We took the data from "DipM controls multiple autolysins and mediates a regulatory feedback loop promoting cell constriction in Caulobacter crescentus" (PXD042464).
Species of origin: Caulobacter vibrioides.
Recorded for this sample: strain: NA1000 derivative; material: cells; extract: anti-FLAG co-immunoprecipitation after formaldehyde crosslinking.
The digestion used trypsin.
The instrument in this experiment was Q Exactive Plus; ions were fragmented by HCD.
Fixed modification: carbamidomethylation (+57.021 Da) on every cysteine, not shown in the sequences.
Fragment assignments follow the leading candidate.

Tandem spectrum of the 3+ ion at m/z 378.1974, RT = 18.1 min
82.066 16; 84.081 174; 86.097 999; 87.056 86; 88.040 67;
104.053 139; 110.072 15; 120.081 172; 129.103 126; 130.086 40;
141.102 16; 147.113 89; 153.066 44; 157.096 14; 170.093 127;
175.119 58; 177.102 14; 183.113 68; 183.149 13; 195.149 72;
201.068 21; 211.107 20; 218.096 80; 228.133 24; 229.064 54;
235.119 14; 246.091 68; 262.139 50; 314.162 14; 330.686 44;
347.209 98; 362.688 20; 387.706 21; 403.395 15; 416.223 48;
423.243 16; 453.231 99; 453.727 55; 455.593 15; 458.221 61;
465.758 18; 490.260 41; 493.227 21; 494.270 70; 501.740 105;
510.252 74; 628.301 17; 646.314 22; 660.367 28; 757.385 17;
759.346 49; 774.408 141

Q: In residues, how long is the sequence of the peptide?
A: Length: 9 residues.

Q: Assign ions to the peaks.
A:
147.113: y1
262.139: y2
660.367: y5
330.686: y5++
774.408: y6
387.706: y6++
453.231: y7++
510.252: y8++
228.133: b2
129.103: y1-H2O
130.086: y1-NH3
757.385: y6-NH3
501.740: y8-NH3++
211.107: b2-NH3
218.096: int. NM-CO
246.091: int. NM
84.081: Imm-K-NH3
86.097: Imm-L/I
87.056: Imm-N
88.040: Imm-D
104.053: Imm-M

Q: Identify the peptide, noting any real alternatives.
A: LNMNLREDK
Confidence: almost certain, 99%

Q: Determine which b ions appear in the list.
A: b2.

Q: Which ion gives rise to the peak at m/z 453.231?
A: The annotation at m/z 453.231 is y7++, which stands for the last 7 residues (MNLREDK), charge 2+.

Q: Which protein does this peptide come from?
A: M16 family peptidase (CCNA_02661, A0A0H3CB39), residues 773 to 781.

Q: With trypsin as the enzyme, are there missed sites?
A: No cut occurred after R6, so the count is 1.